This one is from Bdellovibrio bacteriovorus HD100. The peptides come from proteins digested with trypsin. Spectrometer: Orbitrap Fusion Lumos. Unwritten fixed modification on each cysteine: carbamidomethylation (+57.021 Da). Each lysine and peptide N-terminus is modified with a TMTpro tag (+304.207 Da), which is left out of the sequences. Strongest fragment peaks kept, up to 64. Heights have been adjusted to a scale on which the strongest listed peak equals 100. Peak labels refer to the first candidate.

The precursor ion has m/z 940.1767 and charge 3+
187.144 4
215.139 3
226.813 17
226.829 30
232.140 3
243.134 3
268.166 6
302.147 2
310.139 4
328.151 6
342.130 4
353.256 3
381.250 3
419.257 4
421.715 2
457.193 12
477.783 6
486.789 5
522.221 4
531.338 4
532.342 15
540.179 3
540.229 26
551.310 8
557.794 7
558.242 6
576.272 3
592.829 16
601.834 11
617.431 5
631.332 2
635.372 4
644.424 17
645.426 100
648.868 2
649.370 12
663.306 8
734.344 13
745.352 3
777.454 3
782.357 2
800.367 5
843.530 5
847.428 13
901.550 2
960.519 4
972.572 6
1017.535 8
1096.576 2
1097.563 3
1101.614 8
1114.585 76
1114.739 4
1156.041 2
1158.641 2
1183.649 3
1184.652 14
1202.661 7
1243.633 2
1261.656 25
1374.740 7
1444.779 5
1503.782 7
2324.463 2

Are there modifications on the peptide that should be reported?
None to report.

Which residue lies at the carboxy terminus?
Arginine, R.

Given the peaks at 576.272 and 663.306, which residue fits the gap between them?
The gap amounts to 87.034; the matching residue is serine (S) at residue mass 87.032.

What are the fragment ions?
y2 at 232.140 | y5 at 576.272 | y6 at 663.306 | y7 at 734.344 | y8 at 847.428 | y9 at 960.519 | y10 at 1017.535 | y11 at 1114.585 | y11(2+) at 557.794 | y12 at 1261.656 | y12(2+) at 631.332 | y13 at 1374.740 | y14 at 1503.782 | b1 at 419.257 | b2 at 532.342 | b3 at 645.426 | b5 at 843.530 | b6 at 972.572 | b7 at 1101.614 | b8 at 1202.661 | b10 at 1444.779 | y11-H2O at 1096.576 | y11-NH3 at 1097.563 | b8-H2O at 1184.652 | a3 at 617.431 | int. TI-CO at 187.144 | int. TI at 215.139 | int. IE at 243.134 | int. PGL at 268.166 | int. PTE-H2O at 310.139 | int. PTE at 328.151 | int. PGLL at 381.250 | int. PTEE at 457.193 | int. PTEET at 558.242

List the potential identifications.
* NIIPTEETIEIFPGLLASTNEGR	99%